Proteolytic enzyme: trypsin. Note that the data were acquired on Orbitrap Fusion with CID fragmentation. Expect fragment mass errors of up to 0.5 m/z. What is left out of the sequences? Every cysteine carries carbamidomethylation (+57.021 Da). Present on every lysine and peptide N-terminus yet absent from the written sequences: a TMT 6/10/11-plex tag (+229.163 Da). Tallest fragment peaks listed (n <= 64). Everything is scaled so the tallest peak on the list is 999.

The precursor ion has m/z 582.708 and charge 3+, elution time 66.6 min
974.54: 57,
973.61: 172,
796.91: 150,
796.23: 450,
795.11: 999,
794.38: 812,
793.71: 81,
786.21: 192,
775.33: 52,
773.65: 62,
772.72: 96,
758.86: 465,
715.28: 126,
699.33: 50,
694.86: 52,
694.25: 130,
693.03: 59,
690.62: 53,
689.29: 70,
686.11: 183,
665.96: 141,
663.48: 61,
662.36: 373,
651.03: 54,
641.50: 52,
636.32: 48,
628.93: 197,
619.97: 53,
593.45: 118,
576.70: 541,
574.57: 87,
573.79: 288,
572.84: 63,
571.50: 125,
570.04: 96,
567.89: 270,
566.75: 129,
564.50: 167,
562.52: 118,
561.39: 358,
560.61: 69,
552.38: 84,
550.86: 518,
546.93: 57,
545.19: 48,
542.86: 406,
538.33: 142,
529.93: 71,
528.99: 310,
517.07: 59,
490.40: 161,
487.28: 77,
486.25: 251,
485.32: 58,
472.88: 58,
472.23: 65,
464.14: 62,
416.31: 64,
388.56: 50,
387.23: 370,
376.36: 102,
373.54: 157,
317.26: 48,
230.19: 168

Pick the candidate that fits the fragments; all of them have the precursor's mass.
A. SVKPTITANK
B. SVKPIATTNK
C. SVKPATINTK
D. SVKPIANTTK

A, which is SVKPTITANK. The matched b and y ions number 19 for A, 12 for B, 10 for C and 10 for D.

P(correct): 0.99
Assigned peaks: {"317.26": "b1", "376.36": "y1", "387.23": "b3++", "416.31": "b2", "486.25": "b5++", "490.40": "y2", "542.86": "b6++", "561.39": "y3", "562.52": "y3 isotope", "576.70": "precursor-H2O+++", "593.45": "b7++", "628.93": "b8++", "662.36": "y4", "663.48": "y4 isotope", "665.96": "y8++", "686.11": "b9++", "973.61": "y7", "974.54": "y7 isotope"}